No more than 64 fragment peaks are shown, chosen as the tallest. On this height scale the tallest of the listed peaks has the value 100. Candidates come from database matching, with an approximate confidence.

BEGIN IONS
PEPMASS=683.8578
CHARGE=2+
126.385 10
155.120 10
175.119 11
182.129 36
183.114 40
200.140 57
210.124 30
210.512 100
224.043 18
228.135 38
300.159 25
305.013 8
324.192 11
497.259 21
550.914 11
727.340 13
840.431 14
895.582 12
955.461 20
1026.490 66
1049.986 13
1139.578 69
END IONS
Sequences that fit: {"QVIADLTEHGQR": 0.99}
Mods: none; Elemental formula: C57H95N19O20; Monoisotopic mass: 1365.7001 Da; Mass error: +0.7 ppm; Share of listed intensity explained: 55%; Backbone bonds with an ion: 7 of 11; Source protein: GTPase Obg (obg, P20964); Location: 102-113
Fragment annotation:
m/z 175.119: y1
m/z 200.140: a2
m/z 210.124: b2-H2O
m/z 228.135: b2
m/z 324.192: b3-NH3
m/z 497.259: y4
m/z 727.340: y6
m/z 840.431: y7
m/z 955.461: y8
m/z 1026.490: y9
m/z 1139.578: y10

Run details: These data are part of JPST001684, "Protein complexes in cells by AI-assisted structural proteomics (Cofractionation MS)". organism=Bacillus subtilis subsp. subtilis str. 168. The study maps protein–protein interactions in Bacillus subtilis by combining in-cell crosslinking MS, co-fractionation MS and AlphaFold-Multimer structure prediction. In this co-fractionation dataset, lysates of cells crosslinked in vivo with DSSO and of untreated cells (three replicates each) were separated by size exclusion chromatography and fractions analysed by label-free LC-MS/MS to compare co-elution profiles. Experimental condition: strain: 168. Enzyme: trypsin. MS instrument: Q Exactive.